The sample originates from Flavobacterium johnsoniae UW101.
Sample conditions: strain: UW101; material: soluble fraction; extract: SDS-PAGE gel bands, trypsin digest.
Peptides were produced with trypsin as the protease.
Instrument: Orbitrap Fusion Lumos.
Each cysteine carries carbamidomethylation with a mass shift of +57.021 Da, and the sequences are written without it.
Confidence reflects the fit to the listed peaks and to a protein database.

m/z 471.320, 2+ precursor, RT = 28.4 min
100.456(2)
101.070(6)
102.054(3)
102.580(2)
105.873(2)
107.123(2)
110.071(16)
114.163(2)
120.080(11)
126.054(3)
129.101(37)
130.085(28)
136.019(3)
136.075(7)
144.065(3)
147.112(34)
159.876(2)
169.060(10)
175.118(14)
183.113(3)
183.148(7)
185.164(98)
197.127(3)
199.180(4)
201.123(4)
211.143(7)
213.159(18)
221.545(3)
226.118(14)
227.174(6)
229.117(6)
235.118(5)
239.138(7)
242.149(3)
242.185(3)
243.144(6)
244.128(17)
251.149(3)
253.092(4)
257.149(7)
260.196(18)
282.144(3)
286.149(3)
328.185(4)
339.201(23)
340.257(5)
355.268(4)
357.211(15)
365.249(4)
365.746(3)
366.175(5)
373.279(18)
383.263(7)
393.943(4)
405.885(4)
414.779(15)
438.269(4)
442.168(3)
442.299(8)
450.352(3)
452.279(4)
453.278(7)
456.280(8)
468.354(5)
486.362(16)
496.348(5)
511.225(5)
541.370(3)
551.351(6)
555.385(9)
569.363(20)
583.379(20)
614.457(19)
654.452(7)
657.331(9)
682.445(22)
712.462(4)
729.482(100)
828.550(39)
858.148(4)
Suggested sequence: LVDKLLLK (confidence 0.99)
Modified residues: none; Chemical formula: C45H84N10O11; Explained intensity: 66%; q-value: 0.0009; Protein match: Transcriptional regulator, MarR family (Fjoh_4886, A5FA79); Location: 81-88; Species: Flavobacterium johnsoniae; Residues the ladder does not order: none
Peak labels:
m/z 147.112: y1
m/z 260.196: y2
m/z 373.279: y3
m/z 486.362: y4
m/z 614.457: y5
m/z 729.482: y6
m/z 365.249: y6^2+
m/z 828.550: y7
m/z 414.779: y7^2+
m/z 213.159: b2
m/z 328.185: b3
m/z 456.280: b4
m/z 569.363: b5
m/z 682.445: b6
m/z 129.101: y1-H2O
m/z 130.085: y1-NH3
m/z 242.185: y2-H2O
m/z 355.268: y3-H2O
m/z 468.354: y4-H2O
m/z 712.462: y6-NH3
m/z 438.269: b4-H2O
m/z 551.351: b5-H2O
m/z 185.164: a2
m/z 541.370: a5
m/z 654.452: a6
m/z 199.180: int(LL-CO)
m/z 227.174: int(LL)
m/z 244.128: int(DK)
m/z 340.257: int(LLL)
m/z 357.211: int(DKL)